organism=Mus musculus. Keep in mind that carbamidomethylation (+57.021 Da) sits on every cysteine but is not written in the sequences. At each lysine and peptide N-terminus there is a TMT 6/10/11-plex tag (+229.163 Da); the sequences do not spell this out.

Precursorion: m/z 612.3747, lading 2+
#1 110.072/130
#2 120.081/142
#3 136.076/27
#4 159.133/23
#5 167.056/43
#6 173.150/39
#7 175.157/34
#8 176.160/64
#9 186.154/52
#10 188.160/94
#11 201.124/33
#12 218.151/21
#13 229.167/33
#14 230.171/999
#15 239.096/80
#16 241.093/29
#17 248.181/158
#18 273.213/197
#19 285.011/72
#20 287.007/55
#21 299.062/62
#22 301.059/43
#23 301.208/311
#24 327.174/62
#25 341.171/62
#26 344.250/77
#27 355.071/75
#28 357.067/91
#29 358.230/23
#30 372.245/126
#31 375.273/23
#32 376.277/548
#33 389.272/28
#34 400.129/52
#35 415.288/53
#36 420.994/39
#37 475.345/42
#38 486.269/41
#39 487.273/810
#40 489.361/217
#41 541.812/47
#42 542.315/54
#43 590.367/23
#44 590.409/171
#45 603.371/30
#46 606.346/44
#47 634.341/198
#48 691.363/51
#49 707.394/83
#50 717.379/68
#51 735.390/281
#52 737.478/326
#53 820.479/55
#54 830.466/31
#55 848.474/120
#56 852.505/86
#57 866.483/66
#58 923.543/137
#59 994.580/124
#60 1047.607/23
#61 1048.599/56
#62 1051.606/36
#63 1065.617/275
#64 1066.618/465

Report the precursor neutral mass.
Subtract 1.00728 from the m/z and multiply the result by 2: 1222.735 Da.

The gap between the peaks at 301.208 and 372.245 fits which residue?
Delta = 71.037; match: alanine (A) (residue mass 71.037).

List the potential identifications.
AAN(+0.98)FTLK (90%); or AAN(+0.98)FTIK (5%)

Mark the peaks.
120.081 = Imm-F; 230.171 = tag ion; 273.213 = a(1); 301.208 = b(1); 344.250 = a(2); 372.245 = b(2); 376.277 = y(1); 487.273 = b(3); 489.361 = y(2); 590.409 = y(3); 603.371 = p-H2O²⁺; 606.346 = a(4); 634.341 = b(4); 707.394 = a(5); 717.379 = b(5)-H2O; 735.390 = b(5); 737.478 = y(4); 820.479 = a(6); 830.466 = b(6)-H2O; 848.474 = b(6); 852.505 = y(5); 923.543 = y(6)

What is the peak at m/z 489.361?
The peak at m/z 489.361 comes from y(2), that is, the last 2 residues (LK), charge 1+.

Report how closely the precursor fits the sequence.
The calculated m/z equals 612.3736; accordingly, the error equals +1.7 ppm.

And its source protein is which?
Endothelial protein C receptor (Procr, Q64695), residues 164 to 170 (shared; other genes: 1).

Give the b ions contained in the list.
b1, b2, b3, b4, b5 and b6.